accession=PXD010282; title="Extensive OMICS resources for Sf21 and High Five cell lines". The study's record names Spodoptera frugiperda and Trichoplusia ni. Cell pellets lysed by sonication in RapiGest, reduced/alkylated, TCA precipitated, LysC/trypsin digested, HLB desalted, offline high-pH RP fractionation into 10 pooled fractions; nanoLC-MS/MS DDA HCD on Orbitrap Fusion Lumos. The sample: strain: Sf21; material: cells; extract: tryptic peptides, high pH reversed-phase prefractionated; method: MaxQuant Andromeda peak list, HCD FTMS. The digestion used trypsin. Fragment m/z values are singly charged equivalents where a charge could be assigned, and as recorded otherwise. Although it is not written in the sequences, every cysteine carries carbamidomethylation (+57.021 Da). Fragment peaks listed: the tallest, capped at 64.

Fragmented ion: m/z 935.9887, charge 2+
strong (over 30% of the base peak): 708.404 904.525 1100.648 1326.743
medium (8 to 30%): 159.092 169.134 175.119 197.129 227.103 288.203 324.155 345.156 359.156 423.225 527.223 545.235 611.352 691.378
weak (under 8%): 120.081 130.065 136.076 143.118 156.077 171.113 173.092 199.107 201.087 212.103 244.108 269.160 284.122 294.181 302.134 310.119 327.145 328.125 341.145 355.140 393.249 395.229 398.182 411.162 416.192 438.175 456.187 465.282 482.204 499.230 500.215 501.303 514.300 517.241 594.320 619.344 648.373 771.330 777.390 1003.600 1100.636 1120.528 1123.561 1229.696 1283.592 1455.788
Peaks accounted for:
- y1 +R, 175.12
- y2 +L, 288.20
- y4 +PE, 514.30
- y5 +P, 611.35
- y6 +P, 708.40
- y8 +PV, 904.53
- y9 +V, 1003.60
- y10 +P, 1100.65
- y11 +E, 1229.70
- y12 +P, 1326.74
- y13 +E, 1455.79
- b2 +WG, 244.11
- b3 +T, 345.16
- b4 +A, 416.19
- b5 +E, 545.24
- b7 +PE, 771.33
- y5-NH3, 594.32
- y6-NH3, 691.38
- b3-H2O, 327.15
- b4-H2O, 398.18
- b5-H2O, 527.22
- a5, 517.24
- internal PV-CO, 169.13
- internal TA, 173.09
- internal PV, 197.13
- internal EP-CO, 199.11
- internal AE, 201.09
- internal EP, 227.10
- internal TAE-H2O, 284.12
- internal PVP, 294.18
- internal TAE, 302.13
- internal PEP, 324.16
- internal GTAE, 359.16
- internal PVPV, 393.25
- internal PEPV, 423.23
- internal PEPVPV, 619.34
- W immonium, 159.09
Likeliest peptide: WGTAEPEPVPVPPPELR
Probability: 99%
Formula: C87H131N21O25
Precursor error: +0.2 ppm
Measured neutral mass: 1869.963 Da
Stretches of unproven order: W1-G2, P10-V11, P14-E15